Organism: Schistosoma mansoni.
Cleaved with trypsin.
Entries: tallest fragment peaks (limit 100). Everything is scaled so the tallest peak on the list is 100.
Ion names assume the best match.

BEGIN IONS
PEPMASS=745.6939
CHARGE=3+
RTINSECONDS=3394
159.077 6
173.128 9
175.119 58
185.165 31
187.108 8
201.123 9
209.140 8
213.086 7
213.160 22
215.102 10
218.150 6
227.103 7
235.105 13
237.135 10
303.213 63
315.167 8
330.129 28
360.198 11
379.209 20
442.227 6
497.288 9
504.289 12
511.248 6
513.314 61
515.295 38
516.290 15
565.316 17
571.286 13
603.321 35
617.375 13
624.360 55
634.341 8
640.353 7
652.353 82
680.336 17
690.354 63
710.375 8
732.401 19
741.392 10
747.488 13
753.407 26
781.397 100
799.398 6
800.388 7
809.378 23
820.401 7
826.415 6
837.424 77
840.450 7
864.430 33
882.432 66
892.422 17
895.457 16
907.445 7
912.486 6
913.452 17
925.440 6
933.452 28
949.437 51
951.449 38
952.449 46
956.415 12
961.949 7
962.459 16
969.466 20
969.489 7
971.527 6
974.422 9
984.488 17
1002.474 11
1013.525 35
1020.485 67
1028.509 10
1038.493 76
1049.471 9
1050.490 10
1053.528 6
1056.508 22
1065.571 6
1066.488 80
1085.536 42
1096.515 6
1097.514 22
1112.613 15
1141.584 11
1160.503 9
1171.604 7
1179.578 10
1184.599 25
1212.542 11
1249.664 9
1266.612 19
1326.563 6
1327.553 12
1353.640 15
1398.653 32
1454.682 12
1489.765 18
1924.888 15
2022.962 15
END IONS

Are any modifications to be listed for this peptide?
No, none.

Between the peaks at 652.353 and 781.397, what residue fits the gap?
The step is 129.044; glutamate (E) has residue mass 129.043 and matches it.

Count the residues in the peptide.
It contains 21 residues.

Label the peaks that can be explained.
y1+ (175.119), y3+ (360.198), y5+ (516.290), y6+ (603.321), y7+ (690.354), y8+ (837.424), y9+ (952.449), y10+ (1066.488), y11+ (1179.578), y12+ (1266.612), y13+ (1353.640), y14+ (1454.682), b5+ (515.295), b6+ (652.353), b7+ (781.397), b8+ (882.432), b9+ (969.466), b10+ (1056.508), b13+ (1398.653), y8-NH3+ (820.401), y10-NH3+ (1049.471), b5-H2O+ (497.288), b6-H2O+ (634.341), b8-H2O+ (864.430), b10-H2O+ (1038.493), a6+ (624.360), a10+ (1028.509), int TG (159.077), int SI-CO (173.128), int SI (201.123), int FS (235.105), int SIN (315.167)

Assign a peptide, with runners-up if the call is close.
* RLTGSHETSSINDFSSGVANR [99%]
Further peaks fit a co-eluting peptide: VLVGQEETGHVTASGEGLTHGR, charge 3, m/z 745.38; its peaks: b2+ (213.160), y6+ (640.353), y8+ (826.415), y9+ (913.452), y10+ (984.488), y11+ (1085.536), y12+ (1184.599)